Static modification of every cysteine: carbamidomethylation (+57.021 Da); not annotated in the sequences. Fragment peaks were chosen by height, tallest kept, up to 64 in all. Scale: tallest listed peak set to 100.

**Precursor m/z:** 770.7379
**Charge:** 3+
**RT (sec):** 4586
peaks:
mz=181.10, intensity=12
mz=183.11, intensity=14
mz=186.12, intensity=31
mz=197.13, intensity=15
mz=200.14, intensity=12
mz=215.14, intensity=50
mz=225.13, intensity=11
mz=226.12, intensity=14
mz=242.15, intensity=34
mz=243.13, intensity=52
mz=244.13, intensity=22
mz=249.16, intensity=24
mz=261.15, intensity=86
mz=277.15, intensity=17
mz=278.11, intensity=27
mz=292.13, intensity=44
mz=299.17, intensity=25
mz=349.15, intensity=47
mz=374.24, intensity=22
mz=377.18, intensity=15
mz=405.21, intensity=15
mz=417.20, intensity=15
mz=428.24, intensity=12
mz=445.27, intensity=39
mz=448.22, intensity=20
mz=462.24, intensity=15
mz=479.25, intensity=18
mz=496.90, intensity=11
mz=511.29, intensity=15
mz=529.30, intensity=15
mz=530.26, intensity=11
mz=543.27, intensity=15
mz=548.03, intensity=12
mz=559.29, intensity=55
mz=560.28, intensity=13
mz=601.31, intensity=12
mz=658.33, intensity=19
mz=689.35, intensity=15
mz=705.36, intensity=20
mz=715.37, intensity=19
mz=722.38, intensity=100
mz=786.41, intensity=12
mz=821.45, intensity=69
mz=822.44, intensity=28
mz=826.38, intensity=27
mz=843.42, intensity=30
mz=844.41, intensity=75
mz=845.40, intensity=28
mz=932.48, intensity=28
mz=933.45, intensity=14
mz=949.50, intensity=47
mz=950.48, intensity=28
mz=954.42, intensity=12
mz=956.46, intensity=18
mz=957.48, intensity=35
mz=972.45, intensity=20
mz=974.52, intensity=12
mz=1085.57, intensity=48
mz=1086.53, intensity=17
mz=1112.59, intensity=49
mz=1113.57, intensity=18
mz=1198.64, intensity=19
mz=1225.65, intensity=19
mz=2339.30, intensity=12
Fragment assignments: y3 (374.24); y4 (445.27); y6 (722.38); y7 (821.45); y8 (949.50); y9 (1112.59); y10 (1225.65); b2 (243.13); b5 (529.30); b7 (715.37); b8 (844.41); b9 (957.48); b9²⁺ (479.25); b10 (1085.57); b10²⁺ (543.27); b11 (1198.64); b16²⁺ (933.45); y2-NH3 (244.13); y6-NH3 (705.36); y8-NH3 (932.48); b2-H2O (225.13); b5-H2O (511.29); b14-NH3²⁺ (786.41); a2 (215.14); internal GK (186.12); internal LQ (242.15); internal LY-CO (249.16); internal LY (277.15); internal YN (278.11); internal YQ (292.13); internal NAI (299.17); internal VYNA (448.22)
Interpretation: LEGKTEGELQLYQVYNAINK (99%)
Formula: C103H164N26O34
Theoretical neutral mass: 2309.1903 Da
Matched intensity: 61%
Backbone bonds with an ion: 12 of 19
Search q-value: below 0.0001
Organism: Streptococcus pneumoniae
Observed mass: 2309.192 Da
Order not fixed by the main ion series: L1-E2, G3-T5, E6-G7, Y15-N16, I18-K20

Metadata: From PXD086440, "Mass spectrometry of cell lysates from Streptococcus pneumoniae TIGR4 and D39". Species listed for the study: Streptococcus pneumoniae TIGR4 and Streptococcus pneumoniae D39. Experimental condition: strain: TIGR4; genotype: wild type; material: cell lysate; extract: size-exclusion fractions 4-5, >10 kDa, SDS-PAGE band. The peptides come from proteins digested with trypsin. Acquired on Q Exactive HF.